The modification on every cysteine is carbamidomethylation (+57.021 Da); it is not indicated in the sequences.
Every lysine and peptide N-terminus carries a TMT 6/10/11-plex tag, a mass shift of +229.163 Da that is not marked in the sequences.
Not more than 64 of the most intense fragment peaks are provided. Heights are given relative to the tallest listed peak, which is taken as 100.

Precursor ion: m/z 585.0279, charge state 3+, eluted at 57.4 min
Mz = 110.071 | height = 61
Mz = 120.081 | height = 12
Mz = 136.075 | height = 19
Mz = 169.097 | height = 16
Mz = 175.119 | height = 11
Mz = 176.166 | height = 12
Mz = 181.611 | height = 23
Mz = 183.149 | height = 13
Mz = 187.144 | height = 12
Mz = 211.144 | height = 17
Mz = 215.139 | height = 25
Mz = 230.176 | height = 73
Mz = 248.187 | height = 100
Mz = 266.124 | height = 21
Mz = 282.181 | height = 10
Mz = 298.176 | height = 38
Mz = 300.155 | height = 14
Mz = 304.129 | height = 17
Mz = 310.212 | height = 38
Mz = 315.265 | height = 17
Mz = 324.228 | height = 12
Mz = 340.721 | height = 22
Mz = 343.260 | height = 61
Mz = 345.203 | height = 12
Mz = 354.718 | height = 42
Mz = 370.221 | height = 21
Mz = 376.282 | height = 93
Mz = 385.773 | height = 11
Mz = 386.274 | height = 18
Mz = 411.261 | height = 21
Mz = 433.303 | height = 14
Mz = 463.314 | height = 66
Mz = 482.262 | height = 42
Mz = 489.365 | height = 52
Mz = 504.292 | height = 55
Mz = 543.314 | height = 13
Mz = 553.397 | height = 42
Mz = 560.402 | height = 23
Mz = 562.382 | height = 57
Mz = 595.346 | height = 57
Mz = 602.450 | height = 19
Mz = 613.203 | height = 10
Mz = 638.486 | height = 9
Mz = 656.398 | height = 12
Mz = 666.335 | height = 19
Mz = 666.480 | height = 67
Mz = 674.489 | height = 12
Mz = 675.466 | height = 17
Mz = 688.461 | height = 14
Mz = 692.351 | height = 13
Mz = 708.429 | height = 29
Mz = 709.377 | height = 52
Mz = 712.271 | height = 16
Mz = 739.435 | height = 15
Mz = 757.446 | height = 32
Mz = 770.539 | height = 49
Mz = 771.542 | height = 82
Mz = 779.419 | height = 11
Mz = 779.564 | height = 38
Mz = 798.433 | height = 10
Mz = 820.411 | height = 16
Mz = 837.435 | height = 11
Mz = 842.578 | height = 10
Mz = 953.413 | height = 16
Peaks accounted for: 376.282 -> y1, 463.314 -> y2, 562.382 -> y3, 675.466 -> y4, 345.203 -> b1, 482.262 -> b2, 595.346 -> b3, 298.176 -> b3++, 708.429 -> b4, 354.718 -> b4++, 411.261 -> b5++, 504.292 -> b7++, 110.071 -> imm. H
Peptide: DHLIIADAIVSK
Reliability: 0.99
Calculated monoisotopic mass: 1752.0551 Da
Explained intensity: 32%
Bond coverage: 10 of 11
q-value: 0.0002
Protein's organism: Escherichia coli
Order taken from the database: A6-D7

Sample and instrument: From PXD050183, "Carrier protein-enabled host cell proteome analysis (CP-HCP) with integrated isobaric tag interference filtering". The sample was obtained from Escherichia coli. Proteolytic enzyme: trypsin. Mass spectrometer: Orbitrap Fusion. Fragmentation method: HCD.